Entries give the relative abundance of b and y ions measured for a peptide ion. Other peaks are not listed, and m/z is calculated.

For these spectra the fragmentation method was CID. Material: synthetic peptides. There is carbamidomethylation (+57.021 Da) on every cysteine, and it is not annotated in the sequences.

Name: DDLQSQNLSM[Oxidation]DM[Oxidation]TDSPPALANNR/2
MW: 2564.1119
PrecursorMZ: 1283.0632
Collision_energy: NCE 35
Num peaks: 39
403.205 4 y(3)+
472.204 1 b(4)+
474.242 13 y(4)+
559.236 1 b(5)+
578.291 1 y(11)++
587.326 13 y(5)+
658.363 1 y(6)+
687.294 2 b(6)+
755.416 8 y(7)+
801.337 3 b(7)+
826.356 1 y(15)++
852.469 100 y(8)+
882.898 1 y(16)++
914.421 17 b(8)+
939.501 40 y(9)+
939.920 40 y(17)++
1001.453 3 b(9)+
1003.949 2 y(18)++
1047.465 12 y(19)++
1054.528 11 y(10)+
1111.494 5 y(20)++
1148.489 3 b(10)+
1155.575 16 y(11)+
1168.036 6 y(21)++
1225.550 2 y(22)++
1263.516 4 b(11)+
1302.611 7 y(12)+
1410.551 4 b(12)+
1417.638 15 y(13)+
1511.599 5 b(13)+
1564.673 11 y(14)+
1626.626 14 b(14)+
1651.705 37 y(15)+
1713.658 30 b(15)+
1764.789 8 y(16)+
1810.711 2 b(16)+
1878.832 10 y(17)+
1907.763 1 b(17)+
1978.800 5 b(18)+

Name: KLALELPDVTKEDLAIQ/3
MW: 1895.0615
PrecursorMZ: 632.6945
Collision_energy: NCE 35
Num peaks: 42
213.657 1 b(4)++
242.186 1 b(2)+
260.160 3 y(2)+
278.179 1 b(5)++
313.223 1 b(3)+
331.198 1 y(3)+
334.721 1 b(6)++
383.247 1 b(7)++
426.307 1 b(4)+
440.761 1 b(8)++
444.282 1 y(4)+
459.251 1 y(8)++
490.295 1 b(9)++
508.785 1 y(9)++
555.350 1 b(5)+
559.309 1 y(5)+
566.298 1 y(10)++
604.866 1 b(11)++
614.825 2 y(11)++
668.434 2 b(6)+
669.387 1 b(12)++
671.367 1 y(12)++
688.351 1 y(6)+
726.901 1 b(13)++
765.487 1 b(7)+
783.443 7 b(14)++
792.430 1 y(14)++
816.446 1 y(7)+
818.961 29 b(15)++
875.503 100 b(16)++
880.514 1 b(8)+
884.491 1 y(16)++
917.494 1 y(8)+
979.582 1 b(9)+
1016.562 1 y(9)+
1080.630 1 b(10)+
1131.589 1 y(10)+
1208.725 1 b(11)+
1228.642 1 y(11)+
1337.767 1 b(12)+
1341.726 1 y(12)+
1470.769 1 y(13)+

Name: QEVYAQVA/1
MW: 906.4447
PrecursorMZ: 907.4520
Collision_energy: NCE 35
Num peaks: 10
258.108 1 b(2)+
317.182 1 y(3)+
357.177 4 b(3)+
388.219 1 y(4)+
520.240 4 b(4)+
551.282 6 y(5)+
591.277 13 b(5)+
650.351 4 y(6)+
719.336 30 b(6)+
818.404 100 b(7)+

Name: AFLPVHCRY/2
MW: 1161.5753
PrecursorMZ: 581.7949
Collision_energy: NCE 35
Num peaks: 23
182.081 1 y(1)+
219.113 21 b(2)+
318.140 12 y(4)++
332.197 8 b(3)+
333.192 1 b(6)++
338.182 8 y(2)+
367.674 3 y(5)++
413.207 1 b(7)++
416.200 100 y(6)++
429.250 1 b(4)+
472.742 59 y(7)++
491.258 28 b(8)++
498.213 13 y(3)+
528.318 3 b(5)+
546.276 5 y(8)++
635.272 23 y(4)+
665.377 5 b(6)+
734.340 6 y(5)+
825.408 4 b(7)+
831.393 91 y(6)+
944.477 5 y(7)+
981.509 1 b(8)+
1091.546 1 y(8)+

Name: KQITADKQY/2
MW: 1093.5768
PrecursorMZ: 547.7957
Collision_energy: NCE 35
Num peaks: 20
182.081 14 y(1)+
257.161 6 b(2)+
310.140 26 y(2)+
363.177 8 y(6)++
370.245 12 b(3)+
393.229 4 b(7)++
419.719 4 y(7)++
438.235 35 y(3)+
457.259 72 b(8)++
471.293 12 b(4)+
483.748 13 y(8)++
542.330 6 b(5)+
553.262 5 y(4)+
624.299 8 y(5)+
657.357 56 b(6)+
725.346 21 y(6)+
785.452 100 b(7)+
838.430 25 y(7)+
913.510 9 b(8)+
966.489 26 y(8)+

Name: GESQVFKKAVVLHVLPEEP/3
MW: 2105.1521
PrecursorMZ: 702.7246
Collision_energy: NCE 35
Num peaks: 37
245.113 1 y(2)+
274.103 1 b(3)+
374.156 1 y(3)+
402.162 1 b(4)+
467.256 1 y(8)++
471.209 21 y(4)+
488.267 1 b(9)++
501.230 1 b(5)+
516.790 1 y(9)++
566.324 1 y(10)++
584.293 1 y(5)+
587.335 3 b(11)++
601.843 1 y(11)++
643.877 1 b(12)++
648.299 1 b(6)+
665.890 2 y(12)++
683.361 3 y(6)+
712.406 1 b(13)++
729.938 1 y(13)++
761.941 3 b(14)++
776.394 1 b(7)+
803.472 1 y(14)++
818.483 100 b(15)++
820.420 2 y(7)+
867.009 6 b(16)++
904.489 1 b(8)+
931.530 18 b(17)++
933.504 1 y(8)+
975.526 1 b(9)+
996.052 78 b(18)++
1032.572 1 y(9)+
1074.594 1 b(10)+
1131.641 1 y(10)+
1173.663 1 b(11)+
1202.678 1 y(11)+
1286.747 1 b(12)+
1522.874 1 b(14)+

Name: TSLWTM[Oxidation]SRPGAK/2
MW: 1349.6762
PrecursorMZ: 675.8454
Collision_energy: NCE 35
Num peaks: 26
218.150 2 y(2)+
275.171 4 y(3)+
302.171 8 b(3)+
308.182 5 y(6)++
372.224 72 y(4)+
432.224 9 y(8)++
488.250 22 b(4)+
490.237 4 b(8)++
525.263 57 y(9)++
528.325 25 y(5)+
567.274 4 b(10)++
581.805 74 y(10)++
589.298 10 b(5)+
602.793 9 b(11)++
615.357 36 y(6)+
625.322 16 y(11)++
736.333 4 b(6)+
762.393 38 y(7)+
823.365 3 b(7)+
863.440 100 y(8)+
979.467 84 b(8)+
1049.520 36 y(9)+
1076.519 2 b(9)+
1133.541 2 b(10)+
1162.604 7 y(10)+
1204.578 13 b(11)+

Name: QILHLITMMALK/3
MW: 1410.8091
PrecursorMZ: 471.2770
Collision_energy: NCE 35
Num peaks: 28
147.113 3 y(1)+
166.121 1 y(3)++
242.150 3 b(2)+
260.197 5 y(2)+
297.161 6 y(5)++
303.192 3 b(5)++
331.234 6 y(3)+
347.685 18 y(6)++
355.234 3 b(3)+
359.734 9 b(6)++
404.227 11 y(7)++
410.258 2 b(7)++
460.769 10 y(8)++
462.274 50 y(4)+
475.778 1 b(8)++
492.293 2 b(4)+
529.298 7 y(9)++
541.298 1 b(9)++
585.841 28 y(10)++
593.315 23 y(5)+
605.377 9 b(5)+
633.359 3 b(11)++
642.383 3 y(11)++
694.363 100 y(6)+
718.461 2 b(6)+
807.447 13 y(7)+
819.509 1 b(7)+
920.531 2 y(8)+

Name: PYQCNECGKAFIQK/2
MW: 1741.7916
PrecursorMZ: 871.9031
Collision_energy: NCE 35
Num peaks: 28
261.123 22 b(2)+
388.255 25 y(3)+
389.182 31 b(3)+
396.242 5 y(7)++
476.258 5 y(8)++
535.324 27 y(4)+
549.213 17 b(4)+
569.226 24 b(9)++
597.800 23 y(10)++
606.361 43 y(5)+
663.255 41 b(5)+
678.279 45 b(11)++
734.821 28 b(12)++
741.845 38 y(12)++
791.477 100 y(7)+
792.298 93 b(6)+
798.850 37 b(13)++
823.377 57 y(13)++
951.508 29 y(8)+
952.329 33 b(7)+
1009.350 29 b(8)+
1080.551 21 y(9)+
1137.445 47 b(9)+
1194.594 50 y(10)+
1208.482 34 b(10)+
1354.624 31 y(11)+
1355.551 54 b(11)+
1468.635 33 b(12)+

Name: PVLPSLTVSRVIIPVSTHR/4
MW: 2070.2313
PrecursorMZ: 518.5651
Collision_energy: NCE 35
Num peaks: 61
156.593 1 y(2)++
167.424 1 y(4)+++
175.119 6 y(1)+
197.128 20 b(2)+
200.447 2 y(5)+++
207.116 2 y(3)++
250.632 4 y(4)++
270.492 7 y(7)+++
300.167 3 y(5)++
308.187 2 y(8)+++
310.213 14 b(3)+
312.178 3 y(2)+
341.210 3 y(9)+++
348.693 44 y(6)++
393.244 5 y(10)+++
405.235 12 y(7)++
407.265 3 b(4)+
413.226 14 y(3)+
422.254 7 y(11)+++
455.277 8 y(12)+++
488.960 8 y(13)+++
494.297 12 b(5)+
500.258 100 y(4)+
511.311 8 y(9)++
525.819 8 b(10)++
526.654 4 y(14)+++
555.665 3 y(15)+++
575.353 52 b(11)++
588.016 52 y(16)+++
589.362 19 y(10)++
599.326 15 y(5)+
607.381 13 b(6)+
625.711 26 y(17)+++
631.895 77 b(12)++
632.878 25 y(11)++
633.047 25 b(18)+++
658.733 3 y(18)+++
682.412 11 y(12)++
688.437 70 b(13)++
696.379 41 y(6)+
708.429 8 b(7)+
732.936 6 y(13)++
786.498 3 b(15)++
789.478 5 y(14)++
807.497 3 b(8)+
809.463 5 y(7)+
830.014 2 b(16)++
832.994 3 y(15)++
880.538 1 b(17)++
881.520 3 y(16)++
894.529 1 b(9)+
922.547 1 y(8)+
987.597 1 y(18)++
1021.615 1 y(9)+
1050.631 1 b(10)+
1149.699 2 b(11)+
1177.716 1 y(10)+
1262.783 1 b(12)+
1264.748 1 y(11)+
1375.867 1 b(13)+
1464.865 1 y(13)+

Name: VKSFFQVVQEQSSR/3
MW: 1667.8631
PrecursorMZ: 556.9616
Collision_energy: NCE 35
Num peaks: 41
158.105 1 b(3)++
175.095 2 y(3)++
175.119 2 y(1)+
228.171 9 b(2)+
239.124 2 y(4)++
262.151 9 y(2)+
303.646 4 y(5)++
305.173 1 b(5)++
315.203 1 b(3)+
349.183 28 y(3)+
367.675 17 y(6)++
369.203 8 b(6)++
417.209 24 y(7)++
418.737 19 b(7)++
462.271 6 b(4)+
466.743 9 y(8)++
468.271 28 b(8)++
477.242 32 y(4)+
530.773 12 y(9)++
532.300 17 b(9)++
596.822 19 b(10)++
604.307 9 y(10)++
606.284 55 y(5)+
609.340 16 b(5)+
660.851 19 b(11)++
677.841 1 y(11)++
704.367 8 b(12)++
721.357 55 y(12)++
734.343 100 y(6)+
737.398 17 b(6)+
747.883 3 b(13)++
785.405 12 y(13)++
833.411 21 y(7)+
836.466 44 b(7)+
932.480 6 y(8)+
935.535 21 b(8)+
1060.538 1 y(9)+
1063.594 4 b(9)+
1192.636 1 b(10)+
1207.607 1 y(10)+
1354.675 1 y(11)+

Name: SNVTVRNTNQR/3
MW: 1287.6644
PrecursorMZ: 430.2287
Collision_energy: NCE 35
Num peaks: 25
152.092 1 y(2)++
175.119 2 y(1)+
202.082 25 b(2)+
209.114 1 y(3)++
259.638 1 y(4)++
301.151 12 b(3)+
303.178 2 y(2)+
316.659 1 y(5)++
329.188 2 b(6)++
386.209 3 b(7)++
394.710 9 y(6)++
402.198 4 b(4)+
417.220 3 y(3)+
444.244 38 y(7)++
493.754 1 b(9)++
494.768 69 y(8)++
501.267 1 b(5)+
518.268 3 y(4)+
544.302 100 y(9)++
557.784 2 b(10)++
601.323 4 y(10)++
632.311 3 y(5)+
657.368 1 b(6)+
771.411 1 b(7)+
872.458 1 b(8)+

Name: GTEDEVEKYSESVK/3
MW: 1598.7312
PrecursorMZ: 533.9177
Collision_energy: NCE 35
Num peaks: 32
147.113 1 y(1)+
159.076 10 b(2)+
167.110 1 y(3)++
231.632 1 y(4)++
246.181 1 y(2)+
275.148 1 y(5)++
288.119 2 b(3)+
333.213 7 y(3)+
403.146 2 b(4)+
420.727 19 y(7)++
444.701 2 b(8)++
462.256 7 y(4)+
485.248 12 y(8)++
526.233 1 b(9)++
532.189 1 b(5)+
534.782 5 y(9)++
549.288 21 y(5)+
599.304 20 y(10)++
631.257 2 b(6)+
634.270 2 b(11)++
656.817 100 y(11)++
677.786 5 b(12)++
712.351 68 y(6)+
727.320 2 b(13)++
760.300 6 b(7)+
771.862 1 y(13)++
840.446 3 y(7)+
888.395 2 b(8)+
969.489 1 y(8)+
1051.458 1 b(9)+
1068.557 1 y(9)+
1197.600 1 y(10)+